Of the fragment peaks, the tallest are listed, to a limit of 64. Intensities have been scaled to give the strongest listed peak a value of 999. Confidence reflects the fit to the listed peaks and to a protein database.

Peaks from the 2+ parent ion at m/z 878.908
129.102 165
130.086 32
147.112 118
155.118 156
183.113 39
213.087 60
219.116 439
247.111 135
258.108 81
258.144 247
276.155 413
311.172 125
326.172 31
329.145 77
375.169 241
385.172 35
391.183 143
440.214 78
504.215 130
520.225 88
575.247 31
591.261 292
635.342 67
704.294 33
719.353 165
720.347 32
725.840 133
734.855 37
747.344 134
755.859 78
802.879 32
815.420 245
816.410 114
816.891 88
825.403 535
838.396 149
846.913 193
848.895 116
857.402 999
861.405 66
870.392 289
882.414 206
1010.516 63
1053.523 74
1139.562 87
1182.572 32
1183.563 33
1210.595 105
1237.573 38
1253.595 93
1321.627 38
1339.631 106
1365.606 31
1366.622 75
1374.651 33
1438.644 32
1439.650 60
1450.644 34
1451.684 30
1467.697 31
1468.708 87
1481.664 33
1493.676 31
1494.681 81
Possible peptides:
* M[Oxidation]VQEAEK[Carbamyl]YKAEDEK, probability 95%
Mods: oxidation on M1 and carbamylation on K7
Calculated monoisotopic mass: 1755.7985 Da
Share of listed intensity explained: 54%
Bonds covered: 12 of 13
From protein: Heat shock cognate 71 kDa protein (HSPA8, P11142)
Explained peaks: 147.112 = y1; 276.155 = y2; 391.183 = y3; 520.225 = y4; 591.261 = y5; 719.353 = y6; 882.414 = y7; 1053.523 = y8; 1182.572 = y9; 1253.595 = y10; 755.859 = y12^2; 247.111 = b2; 375.169 = b3; 504.215 = b4; 575.247 = b5; 704.294 = b6; 1237.573 = b10; 1366.622 = b11; 1481.664 = b12; 129.102 = y1-H2O; 130.086 = y1-NH3; 258.144 = y2-H2O; 1365.606 = y11-NH3; 1493.676 = y12-NH3; 747.344 = y12-NH3^2; 183.113 = b2-CH4SO; 311.172 = b3-CH4SO; 440.214 = b4-CH4SO; 219.116 = a2; 846.913 = p-CH4SO^2; 870.392 = p-NH3^2; 258.108 = internal-QE; 329.145 = internal-QEA

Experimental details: The sample was sourced from Homo sapiens. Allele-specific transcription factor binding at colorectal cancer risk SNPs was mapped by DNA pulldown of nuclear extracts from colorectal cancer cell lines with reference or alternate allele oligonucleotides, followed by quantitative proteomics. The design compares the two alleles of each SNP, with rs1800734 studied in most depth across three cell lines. Sample details: strain: LoVo. The digesting enzyme was trypsin. The fragmentation method was HCD.